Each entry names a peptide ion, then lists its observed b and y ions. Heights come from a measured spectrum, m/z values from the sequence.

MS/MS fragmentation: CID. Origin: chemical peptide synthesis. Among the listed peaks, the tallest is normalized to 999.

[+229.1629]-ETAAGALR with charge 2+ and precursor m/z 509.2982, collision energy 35
175.119 290 y1
288.203 30 y2
359.240 250 y3
416.262 80 y4
460.260 120 b2
487.299 529 y5
531.298 140 b3
558.336 140 y6
602.335 190 b4
659.383 799 y7
730.393 999 b6
843.477 400 b7

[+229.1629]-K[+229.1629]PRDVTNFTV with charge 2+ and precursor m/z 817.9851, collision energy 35
480.245 12 y4
527.842 59 b5++
578.366 107 b6++
587.428 832 b1
635.388 916 b7++
680.361 59 y6
684.481 24 b2
708.922 642 b8++
759.446 535 b9++
795.388 166 y7
840.582 71 b3
951.489 12 y8
955.609 369 b4
1048.542 999 y9
1054.677 36 b5
1155.725 36 b6
1269.768 71 b7
1416.836 48 b8

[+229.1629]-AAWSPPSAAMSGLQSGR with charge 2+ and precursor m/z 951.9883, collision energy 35
301.207 110 b1
372.244 240 b2
447.231 10 y4
558.324 360 b3
581.288 10 y12++
617.337 150 y6
629.814 80 y13++
645.356 549 b4
704.369 60 y7
742.409 10 b5
835.409 50 y8
906.446 90 y9
926.493 30 b7
977.483 40 y10
997.530 60 b8
1064.515 50 y11
1068.568 60 b9
1161.568 150 y12
1199.608 50 b10
1258.621 999 y13
1286.640 20 b11
1343.661 10 b12
1345.653 410 y14
1456.746 30 b13
1531.732 160 y15
1584.804 20 b14
1602.769 100 y16
1728.858 10 b16

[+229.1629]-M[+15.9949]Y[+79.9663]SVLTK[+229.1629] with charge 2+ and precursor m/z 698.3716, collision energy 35
345.242 10 y4++
376.276 270 y1
377.206 110 b1
477.323 230 y2
590.407 140 y3
620.235 130 b2
689.476 999 y4
776.508 60 y5
806.336 70 b4
919.420 140 b5
1019.538 110 y6
1020.467 110 b6

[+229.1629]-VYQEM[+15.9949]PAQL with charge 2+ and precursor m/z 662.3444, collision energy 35
428.250 400 y4
896.439 999 b5
1064.528 200 b7

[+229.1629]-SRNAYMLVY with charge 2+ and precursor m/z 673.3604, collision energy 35
281.150 20 y2
411.227 30 b5++
476.747 220 b6++
525.274 10 y4
533.289 889 b7++
582.823 999 b8++
658.383 10 b4
821.447 30 b5
952.487 90 b6
1065.571 160 b7
1164.640 30 b8

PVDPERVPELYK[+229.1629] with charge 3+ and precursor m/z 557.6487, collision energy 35
197.128 91 b2
312.155 182 b3
376.276 212 y1
397.214 30 b7++
439.763 151 y5++
489.297 61 y6++
510.261 151 b9++
538.251 30 b5
539.339 575 y2
566.803 91 b10++
631.869 61 y8++
648.335 91 b11++
652.423 61 y3
680.395 999 y9++
694.352 30 b6
737.909 787 y10++
787.443 121 y11++
793.420 61 b7

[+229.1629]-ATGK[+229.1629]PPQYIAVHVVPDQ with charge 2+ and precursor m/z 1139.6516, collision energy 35
458.225 10 y4
651.385 20 b8++
694.352 50 y6
707.927 50 b9++
743.445 200 b10++
793.420 420 y7
816.534 120 b4
861.509 440 b12++
864.457 20 y8
911.043 759 b13++
913.587 10 b5
939.028 10 y15++
960.577 999 b14++
977.541 10 y9
1009.104 10 b15++
1010.640 10 b6
1066.617 370 b16++
1301.762 10 b8
1414.846 50 b9
1462.769 60 y13
1485.883 50 b10
1584.951 140 b11
1821.079 20 b13

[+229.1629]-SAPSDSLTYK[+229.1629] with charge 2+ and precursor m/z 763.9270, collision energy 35
317.202 140 b1
376.276 140 y1
388.239 260 b2
539.339 170 y2
570.311 20 y8++
572.324 20 b4
605.829 20 y9++
640.387 190 y3
687.351 879 b5
753.471 50 y4
774.383 40 b6
840.503 999 y5
887.467 80 b7
955.530 40 y6
988.515 80 b8
1042.562 40 y7
1139.615 659 y8
1151.578 70 b9
1210.652 140 y9